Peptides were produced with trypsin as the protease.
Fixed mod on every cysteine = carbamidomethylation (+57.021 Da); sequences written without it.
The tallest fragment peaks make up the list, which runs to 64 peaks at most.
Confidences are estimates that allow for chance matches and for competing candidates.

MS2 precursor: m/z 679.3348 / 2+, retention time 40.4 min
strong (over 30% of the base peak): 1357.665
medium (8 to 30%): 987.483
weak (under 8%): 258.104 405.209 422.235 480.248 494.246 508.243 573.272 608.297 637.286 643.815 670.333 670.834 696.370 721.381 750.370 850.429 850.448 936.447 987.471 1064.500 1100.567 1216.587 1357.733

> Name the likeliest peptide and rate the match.
AADLHELADQFK
How sure: very strong
Next best: none

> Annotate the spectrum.
258.104 → b3
405.209 → y3-NH3
422.235 → y3
480.248 → a5
494.246 → y8^2+
508.243 → b5
608.297 → y5
637.286 → b6
643.815 → y11^2+
670.333 → precursor-H2O^2+
670.834 → precursor-NH3^2+
721.381 → y6
750.370 → b7
850.429 → y7
936.447 → b9
987.483 → y8
1064.500 → b10
1100.567 → y9
1357.665 → precursor